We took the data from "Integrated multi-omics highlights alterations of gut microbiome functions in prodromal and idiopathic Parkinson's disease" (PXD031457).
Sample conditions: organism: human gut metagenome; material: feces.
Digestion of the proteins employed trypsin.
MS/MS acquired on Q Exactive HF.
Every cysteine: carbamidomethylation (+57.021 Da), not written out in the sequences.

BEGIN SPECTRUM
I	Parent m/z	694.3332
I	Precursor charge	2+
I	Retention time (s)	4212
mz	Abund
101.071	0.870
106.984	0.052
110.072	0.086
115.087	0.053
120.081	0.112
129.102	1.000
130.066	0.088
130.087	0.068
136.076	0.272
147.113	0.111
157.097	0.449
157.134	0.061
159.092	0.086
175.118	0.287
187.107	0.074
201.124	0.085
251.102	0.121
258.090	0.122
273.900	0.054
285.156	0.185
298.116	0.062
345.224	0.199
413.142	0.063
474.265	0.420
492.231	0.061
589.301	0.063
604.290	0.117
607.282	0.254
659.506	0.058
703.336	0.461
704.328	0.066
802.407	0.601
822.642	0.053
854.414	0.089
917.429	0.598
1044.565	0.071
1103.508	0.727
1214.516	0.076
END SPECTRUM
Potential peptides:
1. GVQWDVNDEGLR 99%
Chemical formula: C59H90N18O21 | Explained intensity: 75% | Cleavages seen: 9 of 11 | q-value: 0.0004 | Order not shown by the fragments: G1-V2, G10-L11
Peak annotations: a2 at 129.102 | Imm-Q at 101.071 | y9 at 1103.508 | y7 at 802.407 | y8 at 917.429 | y6 at 703.336 | b2 at 157.097 | y4 at 474.265 | y1 at 175.118 | y10-H2O++ at 607.282 | y3 at 345.224 | b3 at 285.156 | Imm-W at 159.092 | y5 at 589.301